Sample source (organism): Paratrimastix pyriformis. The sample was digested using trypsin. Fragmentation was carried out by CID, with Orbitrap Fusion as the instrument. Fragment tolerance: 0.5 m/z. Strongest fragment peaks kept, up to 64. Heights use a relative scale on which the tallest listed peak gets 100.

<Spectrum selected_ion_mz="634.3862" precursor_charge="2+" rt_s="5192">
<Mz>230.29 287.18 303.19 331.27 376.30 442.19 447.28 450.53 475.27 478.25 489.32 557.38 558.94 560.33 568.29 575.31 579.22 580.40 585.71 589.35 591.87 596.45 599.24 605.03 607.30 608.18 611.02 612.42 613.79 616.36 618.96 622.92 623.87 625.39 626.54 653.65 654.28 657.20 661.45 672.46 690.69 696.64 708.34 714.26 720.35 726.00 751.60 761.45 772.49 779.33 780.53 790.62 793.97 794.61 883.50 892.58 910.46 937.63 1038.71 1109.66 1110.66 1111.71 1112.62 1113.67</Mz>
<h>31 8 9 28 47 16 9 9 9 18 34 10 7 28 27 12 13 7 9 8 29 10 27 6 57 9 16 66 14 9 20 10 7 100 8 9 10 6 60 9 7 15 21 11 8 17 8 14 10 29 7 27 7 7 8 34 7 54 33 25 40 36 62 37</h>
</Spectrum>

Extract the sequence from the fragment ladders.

Precursor neutral mass is 1266.758 Da (m/z 634.3862, charge state 2+).

y series, read from the C-terminus, beginning at water plus a proton (19.018):
y1 376.30: +357.28 = K(+229.16)
y2 489.32: +113.02 = L/I
y3 560.33: +71.01 = A
y4 661.45: +101.12 = T
y5 790.62: +129.17 = E
y6 937.63: +147.01 = F
From the final y ion to the full peptide (MH+): 330.14 = T with the terminal +229.16

b series | from N-terminus | start H+ (1.007):
b2 478.25: +477.24 = a gap that could be F + T, or M(+15.99) + T, after taking off the terminal +229.16
b3 607.30: +129.05 = E
b4 708.34: +101.04 = T
b5 779.33: +70.99 = A
b6 892.58: +113.25 = L/I
End of the b ladder to MH+ - H2O: 357.17 = K(+229.16)

The spectrum matches (tmt)-TFETALK(tmt), whose calculated mass is 1266.759 Da. The ladders do not distinguish L from I.

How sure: confident, 99%
Assigned peaks: 625.39 precursor-H2O(2+); 661.45 y4; 607.30 b3; 937.63 y6; 376.30 y1; 892.58 b6; 489.32 y2; 779.33 b5; 560.33 y3; 331.27 b1 or y4(2+); 790.62 y5; 708.34 b4; 478.25 b2; 761.45 b5-H2O; 772.49 y5-H2O; 303.19 a1; 608.18 b3 13C; 589.35 b3-H2O